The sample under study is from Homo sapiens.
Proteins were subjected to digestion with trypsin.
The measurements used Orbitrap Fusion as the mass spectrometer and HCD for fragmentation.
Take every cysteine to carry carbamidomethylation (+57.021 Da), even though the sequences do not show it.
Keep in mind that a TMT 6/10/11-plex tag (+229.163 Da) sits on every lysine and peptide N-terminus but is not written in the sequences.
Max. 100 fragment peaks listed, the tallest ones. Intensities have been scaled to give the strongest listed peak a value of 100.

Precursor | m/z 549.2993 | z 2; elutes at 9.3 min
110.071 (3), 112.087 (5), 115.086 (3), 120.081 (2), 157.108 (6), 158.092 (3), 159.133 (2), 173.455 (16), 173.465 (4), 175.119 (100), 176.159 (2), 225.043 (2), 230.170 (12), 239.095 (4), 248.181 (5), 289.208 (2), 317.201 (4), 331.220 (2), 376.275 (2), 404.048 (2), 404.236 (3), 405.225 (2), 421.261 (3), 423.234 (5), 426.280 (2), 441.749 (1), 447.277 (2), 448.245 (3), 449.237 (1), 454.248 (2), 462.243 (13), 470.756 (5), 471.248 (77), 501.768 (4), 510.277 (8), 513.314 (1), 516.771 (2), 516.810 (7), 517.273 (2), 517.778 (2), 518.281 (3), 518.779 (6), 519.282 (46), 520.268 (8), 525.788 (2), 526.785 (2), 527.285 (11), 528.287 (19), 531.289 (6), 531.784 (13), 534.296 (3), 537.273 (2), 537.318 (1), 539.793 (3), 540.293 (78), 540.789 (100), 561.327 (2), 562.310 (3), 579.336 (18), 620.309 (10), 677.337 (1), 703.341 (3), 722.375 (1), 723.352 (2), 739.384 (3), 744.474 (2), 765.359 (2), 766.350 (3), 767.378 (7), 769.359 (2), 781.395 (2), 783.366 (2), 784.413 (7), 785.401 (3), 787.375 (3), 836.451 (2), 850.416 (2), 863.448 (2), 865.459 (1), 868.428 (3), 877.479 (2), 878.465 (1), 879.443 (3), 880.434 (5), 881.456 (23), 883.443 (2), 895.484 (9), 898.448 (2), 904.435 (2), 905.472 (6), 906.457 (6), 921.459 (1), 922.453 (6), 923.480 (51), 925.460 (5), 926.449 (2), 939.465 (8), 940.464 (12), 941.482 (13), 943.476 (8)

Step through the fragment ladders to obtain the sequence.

Neutral mass 1096.584 Da (precursor m/z 549.2993, 2+).

y fragments, read from the C-terminus, starting with one water and one proton (19.018):
y1 175.119: +156.101 = R
y2 331.220: +156.101 = R
y4 579.336: +248.116 = maybe F + T; order not shown
y6 781.395: +202.059 = maybe A + M, or D + S; order not shown
Between the last y ion and the whole peptide (MH+): 316.20 = S with the terminal +229.16

The b-ion series, read from the N-terminus, with a start of 1.007 (one proton):
b1 317.201: +316.194 = S with the terminal +229.16
b2 404.236: +87.035 = S
b4 620.309: +216.073 = maybe D + T, or E + S; order not shown
b5 767.378: +147.069 = F
b6 923.480: +156.102 = R
From the last b ion up to MH+ less water: 156.10 = R

Between the cleavages of b 404.236 and y 579.336, by the precursor mass: 115.03 = D
Between the cleavages of b 620.309 and y 579.336, by the precursor mass: 101.05 = T

SSDTFRR is the matched peptide, and its calculated mass is 1096.583 Da.

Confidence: good, 90%
Peak identities:
- 175.119: y1
- 540.789: precursor-NH3²⁺
- 540.293: precursor-H2O²⁺
- 923.480: b6
- 579.336: y4
- 462.243: b6²⁺
- 230.170: tag ion
- 620.309: b4
- 895.484: a6
- 767.378: b5
- 905.472: b6-H2O
- 906.457: b6-NH3
- 157.108: y1-H2O
- 112.087: R-NH3 immonium
- 317.201: b1
- 158.092: y1-NH3
- 739.384: a5
- 562.310: y4-NH3
- 404.236: b2
- 781.395: y6
- 120.081: F immonium
- 331.220: y2
- 405.225: internal-TFR
- 289.208: a1
- 561.327: y4-H2O
- 677.337: y5-NH3